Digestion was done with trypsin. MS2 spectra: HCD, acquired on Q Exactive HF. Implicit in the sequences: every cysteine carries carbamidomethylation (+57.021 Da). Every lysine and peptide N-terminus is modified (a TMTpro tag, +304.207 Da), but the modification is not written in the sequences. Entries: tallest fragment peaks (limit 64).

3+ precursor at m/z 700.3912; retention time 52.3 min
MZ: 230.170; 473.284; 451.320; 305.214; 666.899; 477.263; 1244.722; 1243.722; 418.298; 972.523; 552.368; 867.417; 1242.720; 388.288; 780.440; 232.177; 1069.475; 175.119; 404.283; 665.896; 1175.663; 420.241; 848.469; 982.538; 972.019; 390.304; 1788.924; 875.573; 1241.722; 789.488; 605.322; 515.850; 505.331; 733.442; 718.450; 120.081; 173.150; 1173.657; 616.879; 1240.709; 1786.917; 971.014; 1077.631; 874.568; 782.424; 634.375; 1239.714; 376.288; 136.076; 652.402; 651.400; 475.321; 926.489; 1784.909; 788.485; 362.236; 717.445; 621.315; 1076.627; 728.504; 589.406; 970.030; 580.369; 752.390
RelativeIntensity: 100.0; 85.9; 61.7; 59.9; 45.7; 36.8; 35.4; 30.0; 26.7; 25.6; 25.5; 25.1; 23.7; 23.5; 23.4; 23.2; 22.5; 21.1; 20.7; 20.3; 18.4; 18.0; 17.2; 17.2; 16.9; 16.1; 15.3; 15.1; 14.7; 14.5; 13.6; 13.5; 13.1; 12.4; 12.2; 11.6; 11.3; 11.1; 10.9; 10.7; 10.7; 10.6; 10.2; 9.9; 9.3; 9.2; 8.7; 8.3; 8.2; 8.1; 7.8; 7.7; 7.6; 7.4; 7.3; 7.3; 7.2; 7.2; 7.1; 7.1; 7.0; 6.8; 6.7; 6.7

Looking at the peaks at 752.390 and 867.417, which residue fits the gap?
Gap 115.027: aspartate (D), residue mass 115.027.

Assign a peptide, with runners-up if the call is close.
1. GDQFDSDFKK (0.99)

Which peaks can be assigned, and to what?
451.32	y1
515.85	y3^2
616.88	y5^2
362.24	b1
477.26	b2
605.32	b3
752.39	b4
867.42	b5
1069.48	b7
120.08	Imm-F
305.21	tag ion

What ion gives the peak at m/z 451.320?
m/z 451.320, ion y1, the last residue (K), charge 1+.

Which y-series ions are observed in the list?
y1, y3 and y5.

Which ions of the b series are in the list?
b1, b2, b3, b4, b5 and b7.

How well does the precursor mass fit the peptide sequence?
The expected m/z is 700.3912, making the error +0.1 ppm.